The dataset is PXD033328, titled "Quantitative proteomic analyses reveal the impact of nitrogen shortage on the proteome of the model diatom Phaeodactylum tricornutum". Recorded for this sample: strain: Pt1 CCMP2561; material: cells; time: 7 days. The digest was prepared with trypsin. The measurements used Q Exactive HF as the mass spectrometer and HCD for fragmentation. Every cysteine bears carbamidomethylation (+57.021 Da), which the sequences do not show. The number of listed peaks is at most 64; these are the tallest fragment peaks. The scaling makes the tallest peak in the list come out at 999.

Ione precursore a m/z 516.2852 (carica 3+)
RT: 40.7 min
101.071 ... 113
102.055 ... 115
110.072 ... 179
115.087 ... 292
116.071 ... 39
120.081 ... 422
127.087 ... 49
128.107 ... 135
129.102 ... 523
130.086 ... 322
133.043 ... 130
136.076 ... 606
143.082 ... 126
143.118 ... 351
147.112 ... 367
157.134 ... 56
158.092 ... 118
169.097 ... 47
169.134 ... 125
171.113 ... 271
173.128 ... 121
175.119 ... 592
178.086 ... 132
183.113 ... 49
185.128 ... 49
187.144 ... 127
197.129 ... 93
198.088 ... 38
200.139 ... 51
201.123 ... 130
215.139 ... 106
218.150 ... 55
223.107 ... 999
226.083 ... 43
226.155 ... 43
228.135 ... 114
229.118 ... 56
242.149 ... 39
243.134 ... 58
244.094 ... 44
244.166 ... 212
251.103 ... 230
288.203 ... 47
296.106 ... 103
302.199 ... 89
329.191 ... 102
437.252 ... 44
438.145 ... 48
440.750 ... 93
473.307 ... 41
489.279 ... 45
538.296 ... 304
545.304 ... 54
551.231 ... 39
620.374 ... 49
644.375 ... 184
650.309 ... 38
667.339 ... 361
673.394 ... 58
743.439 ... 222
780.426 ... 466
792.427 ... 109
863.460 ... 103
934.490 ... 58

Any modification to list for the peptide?
None to report.

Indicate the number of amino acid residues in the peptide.
The peptide has 13 residues.

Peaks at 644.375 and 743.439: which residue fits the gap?
The interval measures 99.064 and matches valine (V), residue mass 99.068.

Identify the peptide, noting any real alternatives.
QDLVNPHVVIQER (99%)

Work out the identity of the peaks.
101.071,a1
102.055,imm. E
110.072,imm. H
158.092,y1-NH3
175.119,y1
226.083,b2-H2O
244.094,b2
440.750,y7^2
489.279,y8^2
545.304,y4
644.375,y5
650.309,b6-NH3
667.339,b6
743.439,y6